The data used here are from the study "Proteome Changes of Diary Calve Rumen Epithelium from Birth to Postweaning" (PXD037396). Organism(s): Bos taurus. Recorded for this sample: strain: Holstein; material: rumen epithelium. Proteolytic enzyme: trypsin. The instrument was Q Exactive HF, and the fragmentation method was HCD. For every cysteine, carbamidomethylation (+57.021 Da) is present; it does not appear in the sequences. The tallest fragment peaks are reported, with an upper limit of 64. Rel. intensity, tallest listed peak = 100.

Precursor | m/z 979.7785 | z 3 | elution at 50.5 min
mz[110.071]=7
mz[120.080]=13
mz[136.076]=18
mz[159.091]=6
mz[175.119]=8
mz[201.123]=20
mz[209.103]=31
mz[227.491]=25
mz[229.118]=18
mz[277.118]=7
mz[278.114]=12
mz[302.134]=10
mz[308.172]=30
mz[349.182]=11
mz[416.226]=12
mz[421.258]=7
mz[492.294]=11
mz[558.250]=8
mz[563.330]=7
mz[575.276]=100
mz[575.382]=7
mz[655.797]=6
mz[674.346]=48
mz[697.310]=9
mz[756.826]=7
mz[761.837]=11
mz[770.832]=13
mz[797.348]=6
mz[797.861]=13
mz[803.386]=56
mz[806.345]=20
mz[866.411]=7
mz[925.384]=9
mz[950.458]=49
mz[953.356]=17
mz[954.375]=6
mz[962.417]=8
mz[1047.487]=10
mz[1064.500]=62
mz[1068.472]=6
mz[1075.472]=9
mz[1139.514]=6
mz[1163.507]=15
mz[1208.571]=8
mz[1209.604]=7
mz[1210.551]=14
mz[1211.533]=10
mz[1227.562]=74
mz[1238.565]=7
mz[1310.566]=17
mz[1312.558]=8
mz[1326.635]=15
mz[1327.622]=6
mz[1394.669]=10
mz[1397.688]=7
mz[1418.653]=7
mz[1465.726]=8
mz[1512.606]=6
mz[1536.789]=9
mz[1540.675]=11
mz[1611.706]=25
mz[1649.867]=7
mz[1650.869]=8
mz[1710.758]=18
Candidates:
* VEDENDNHPIFTEAVYNFEVPESSR - 99%
Molecular formula: C128H185N33O47
Theoretical neutral mass: 2936.3101 Da
Mass error: +1.2 ppm
From protein: Desmocollin-3 (DSC3, Q28060)
Location: 232-256
Neutral mass: 2936.314 Da
Marked peaks: 110.071 imm(H); 120.080 imm(F); 136.076 imm(Y); 175.119 y(1); 201.123 a(2); 229.118 b(2); 277.118 int FE; 278.114 int YN; 302.134 int TEA; 349.182 y(3); 558.250 y(5)-NH3; 575.276 y(5); 655.797 b(11)++; 674.346 y(6); 697.310 b(12)-H2O++; 761.837 b(13)-H2O++; 770.832 b(13)++; 797.348 b(14)-H2O++; 803.386 y(7); 806.345 b(14)++; 950.458 y(8); 953.356 b(8); 1047.487 y(9)-NH3; 1064.500 y(9); 1163.507 b(10); 1210.551 y(10)-NH3; 1227.562 y(10); 1310.566 b(11); 1326.635 y(11); 1397.688 y(12); 1540.675 b(13); 1611.706 b(14); 1710.758 b(15)
Probably co-isolated: AHVLAASVEQATENFLEK, 2+, precursor 979.01. Ions: 209.103 b(2); 308.172 b(3); 421.258 b(4); 492.294 b(5); 563.330 b(6); 1208.571 y(10)